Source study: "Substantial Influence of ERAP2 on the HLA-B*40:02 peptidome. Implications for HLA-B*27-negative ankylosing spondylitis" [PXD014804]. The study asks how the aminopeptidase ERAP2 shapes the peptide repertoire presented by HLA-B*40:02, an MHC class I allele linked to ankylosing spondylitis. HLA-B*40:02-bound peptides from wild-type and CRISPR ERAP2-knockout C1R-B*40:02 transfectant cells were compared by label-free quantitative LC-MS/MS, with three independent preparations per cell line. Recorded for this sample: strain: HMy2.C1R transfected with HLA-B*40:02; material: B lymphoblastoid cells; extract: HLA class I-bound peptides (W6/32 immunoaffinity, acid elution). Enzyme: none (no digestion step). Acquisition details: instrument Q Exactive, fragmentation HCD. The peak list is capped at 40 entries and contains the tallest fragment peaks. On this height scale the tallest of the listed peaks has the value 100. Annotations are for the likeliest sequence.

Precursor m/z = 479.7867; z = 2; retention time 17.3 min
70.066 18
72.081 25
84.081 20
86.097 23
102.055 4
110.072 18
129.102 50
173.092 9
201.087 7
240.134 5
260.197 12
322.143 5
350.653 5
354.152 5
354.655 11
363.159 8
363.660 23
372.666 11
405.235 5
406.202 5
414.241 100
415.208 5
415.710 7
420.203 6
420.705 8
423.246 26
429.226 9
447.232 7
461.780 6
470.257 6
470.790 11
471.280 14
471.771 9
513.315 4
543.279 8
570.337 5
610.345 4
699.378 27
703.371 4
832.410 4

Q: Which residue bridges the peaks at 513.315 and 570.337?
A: The residue matching the gap of 57.022 is glycine (G), residue mass 57.021.

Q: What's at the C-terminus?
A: Leucine or isoleucine, L/I.

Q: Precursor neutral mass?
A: Computed: 957.559 Da. Method: (m/z − 1.00728) × 2.

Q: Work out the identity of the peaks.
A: y2 +KL = 260.197, b3 +REK = 414.241, b4 +V = 513.315, b5 +G = 570.337, b6 +E = 699.378, b7-H2O++ = 405.235, p-NH3++ = 471.280, imm. V = 72.081, imm. K-NH3 = 84.081, imm. L/I = 86.097, imm. E = 102.055

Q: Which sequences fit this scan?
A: REKVGEKL [highly likely]

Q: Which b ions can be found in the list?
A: b3, b4, b5 and b6.

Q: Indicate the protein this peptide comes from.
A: Autophagy-related protein 101 (ATG101, Q9BSB4), residues 141 to 148.

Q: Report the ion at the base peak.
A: m/z 414.241: b3, the first 3 residues (REK), charge 1+.

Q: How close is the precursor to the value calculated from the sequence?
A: Theory gives m/z 479.7876; the error is then -2.0 ppm.